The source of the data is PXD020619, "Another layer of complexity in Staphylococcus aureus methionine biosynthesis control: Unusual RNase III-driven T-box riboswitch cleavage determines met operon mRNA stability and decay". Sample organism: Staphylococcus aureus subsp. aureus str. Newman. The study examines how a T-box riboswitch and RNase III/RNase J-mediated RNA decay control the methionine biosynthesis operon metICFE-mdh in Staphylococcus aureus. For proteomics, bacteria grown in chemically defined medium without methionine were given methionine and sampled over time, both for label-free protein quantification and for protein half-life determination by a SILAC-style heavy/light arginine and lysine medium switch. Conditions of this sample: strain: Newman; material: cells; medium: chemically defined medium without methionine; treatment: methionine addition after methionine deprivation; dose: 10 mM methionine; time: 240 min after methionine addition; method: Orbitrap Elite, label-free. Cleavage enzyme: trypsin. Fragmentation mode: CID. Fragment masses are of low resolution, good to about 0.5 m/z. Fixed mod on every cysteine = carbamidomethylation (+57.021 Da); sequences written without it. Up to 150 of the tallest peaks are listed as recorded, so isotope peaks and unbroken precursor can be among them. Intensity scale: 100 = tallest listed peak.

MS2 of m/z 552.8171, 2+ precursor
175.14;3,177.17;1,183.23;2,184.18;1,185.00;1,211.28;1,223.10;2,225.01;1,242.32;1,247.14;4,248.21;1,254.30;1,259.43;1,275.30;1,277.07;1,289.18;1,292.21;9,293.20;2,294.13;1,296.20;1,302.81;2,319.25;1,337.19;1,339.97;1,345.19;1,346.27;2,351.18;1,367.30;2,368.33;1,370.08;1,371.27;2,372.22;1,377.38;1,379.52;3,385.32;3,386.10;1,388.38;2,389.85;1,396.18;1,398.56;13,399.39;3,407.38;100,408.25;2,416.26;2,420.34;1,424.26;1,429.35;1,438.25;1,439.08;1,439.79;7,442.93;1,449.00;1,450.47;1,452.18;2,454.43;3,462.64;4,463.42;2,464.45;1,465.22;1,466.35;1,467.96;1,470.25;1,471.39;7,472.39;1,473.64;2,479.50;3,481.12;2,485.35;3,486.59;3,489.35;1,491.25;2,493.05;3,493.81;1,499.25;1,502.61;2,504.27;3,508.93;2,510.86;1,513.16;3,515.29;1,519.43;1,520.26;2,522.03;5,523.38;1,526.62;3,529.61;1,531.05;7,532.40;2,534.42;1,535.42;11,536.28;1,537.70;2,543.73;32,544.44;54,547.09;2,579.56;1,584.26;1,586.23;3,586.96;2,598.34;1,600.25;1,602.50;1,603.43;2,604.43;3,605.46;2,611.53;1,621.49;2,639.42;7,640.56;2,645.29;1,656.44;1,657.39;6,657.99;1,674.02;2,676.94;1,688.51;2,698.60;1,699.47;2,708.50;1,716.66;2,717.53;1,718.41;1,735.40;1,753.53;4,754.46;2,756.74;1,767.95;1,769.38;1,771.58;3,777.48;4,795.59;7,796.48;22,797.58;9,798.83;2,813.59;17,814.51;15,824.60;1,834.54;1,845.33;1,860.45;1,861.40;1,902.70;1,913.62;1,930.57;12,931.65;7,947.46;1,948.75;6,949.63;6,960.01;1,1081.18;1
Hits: {"YKPITNGRR": "99%"}
Formula: C48H81N17O13; Calculated monoisotopic mass: 1103.6200 Da; Mass error: -0.3 ppm; Bonds covered: 3 of 8; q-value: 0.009; Protein: Large ribosomal subunit protein uL2 (rplB, A6QJ89); Residues: 6-14; Species: Staphylococcus aureus; Observed mass: 1103.620 Da; Order taken from the database: P3-R8
Annotation: y7^2 (407.38) | precursor-H2O^2 (543.73) | y7-NH3 (796.48) | y7 (813.59) | y7-H2O^2 (398.56) | b8 (930.57) | y7-NH3 M+1 (797.58) | b2 (292.21) | y7-H2O (795.59) | y8^2 (471.39) | b8 M+1 (931.65) | y1 (175.14)